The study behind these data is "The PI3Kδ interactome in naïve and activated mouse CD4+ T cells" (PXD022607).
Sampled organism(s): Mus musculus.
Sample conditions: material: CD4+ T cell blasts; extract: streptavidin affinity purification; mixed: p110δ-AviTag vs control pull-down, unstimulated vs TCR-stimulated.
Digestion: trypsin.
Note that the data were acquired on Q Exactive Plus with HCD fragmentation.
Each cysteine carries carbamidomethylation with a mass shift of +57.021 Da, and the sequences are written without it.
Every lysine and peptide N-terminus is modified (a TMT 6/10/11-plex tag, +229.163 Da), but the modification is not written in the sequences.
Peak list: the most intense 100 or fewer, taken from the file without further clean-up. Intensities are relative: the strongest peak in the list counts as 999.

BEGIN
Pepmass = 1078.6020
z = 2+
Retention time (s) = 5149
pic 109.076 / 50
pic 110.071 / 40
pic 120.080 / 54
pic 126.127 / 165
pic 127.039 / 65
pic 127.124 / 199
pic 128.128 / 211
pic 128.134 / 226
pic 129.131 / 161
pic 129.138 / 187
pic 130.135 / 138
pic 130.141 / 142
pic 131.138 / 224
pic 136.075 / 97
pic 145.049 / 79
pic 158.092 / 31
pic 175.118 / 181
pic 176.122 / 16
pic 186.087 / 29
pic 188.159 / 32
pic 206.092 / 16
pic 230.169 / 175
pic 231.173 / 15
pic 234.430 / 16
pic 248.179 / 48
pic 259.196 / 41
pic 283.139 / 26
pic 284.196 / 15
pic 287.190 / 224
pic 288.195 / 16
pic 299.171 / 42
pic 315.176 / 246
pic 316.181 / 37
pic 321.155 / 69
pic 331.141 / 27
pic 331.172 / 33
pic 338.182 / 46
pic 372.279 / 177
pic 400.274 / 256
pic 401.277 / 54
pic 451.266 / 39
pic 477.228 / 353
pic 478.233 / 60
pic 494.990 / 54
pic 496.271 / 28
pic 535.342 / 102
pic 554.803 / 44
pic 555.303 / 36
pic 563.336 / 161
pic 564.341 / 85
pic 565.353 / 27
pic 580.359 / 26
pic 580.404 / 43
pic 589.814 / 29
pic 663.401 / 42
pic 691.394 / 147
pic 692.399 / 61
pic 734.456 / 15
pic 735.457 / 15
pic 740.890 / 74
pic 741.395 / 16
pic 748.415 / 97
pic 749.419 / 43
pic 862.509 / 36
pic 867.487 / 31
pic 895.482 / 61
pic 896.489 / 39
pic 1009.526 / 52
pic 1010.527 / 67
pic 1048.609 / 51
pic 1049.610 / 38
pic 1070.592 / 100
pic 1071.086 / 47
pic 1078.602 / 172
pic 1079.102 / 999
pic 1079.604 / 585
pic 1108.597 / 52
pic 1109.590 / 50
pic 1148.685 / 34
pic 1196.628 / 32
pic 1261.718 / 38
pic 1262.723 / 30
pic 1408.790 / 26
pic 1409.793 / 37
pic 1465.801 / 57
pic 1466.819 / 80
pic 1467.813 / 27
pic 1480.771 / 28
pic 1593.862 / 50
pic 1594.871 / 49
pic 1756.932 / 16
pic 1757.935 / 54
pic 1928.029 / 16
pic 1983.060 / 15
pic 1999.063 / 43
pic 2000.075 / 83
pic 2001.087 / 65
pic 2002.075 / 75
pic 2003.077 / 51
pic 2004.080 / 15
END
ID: GLYQGFNVSVQGIIIYR (99%)
Formula: C98[13C]4H159N24[15N]O26 | Monoisotopic mass: 2155.1993 Da | Precursor error: -4.6 ppm | Intensity explained: 55% | Backbone bonds with an ion: 13 of 16 | Organism: Mus musculus | Residues whose order the peaks leave open: S9-V10, G12-I14
Ion assignments: 120.08 immonium F, 126.13 reporter, 127.12 reporter, 128.13 reporter, 128.13 reporter, 129.13 reporter, 129.14 reporter, 130.14 reporter, 130.14 reporter, 131.14 reporter, 136.08 immonium Y, 158.09 y(1)-NH3, 175.12 y(1), 176.12 y(1) isotope, 186.09 int QG, 230.17 cleaved tag, 231.17 cleaved tag isotope, 259.20 a(1), 284.20 int GII, 287.19 b(1), 288.20 b(1) isotope, 299.17 int QGI, 321.16 y(2)-NH3, 338.18 y(2), 372.28 a(2), 400.27 b(2), 401.28 b(2) isotope, 451.27 y(3), 535.34 a(3), 563.34 b(3), 564.34 b(3) isotope, 663.40 a(4), 691.39 b(4), 692.40 b(4) isotope, 734.46 y(6), 748.42 b(5), 749.42 b(5) isotope, 862.51 y(7), 867.49 a(6), 895.48 b(6), 896.49 b(6) isotope, 1009.53 b(7), 1048.61 y(9), 1049.61 y(9) isotope, 1078.60 prec++, 1108.60 b(8), 1261.72 y(11), 1262.72 y(11) isotope, 1408.79 y(12), 1409.79 y(12) isotope, 1465.80 y(13), 1593.86 y(14), 1594.87 y(14) isotope, 1756.93 y(15)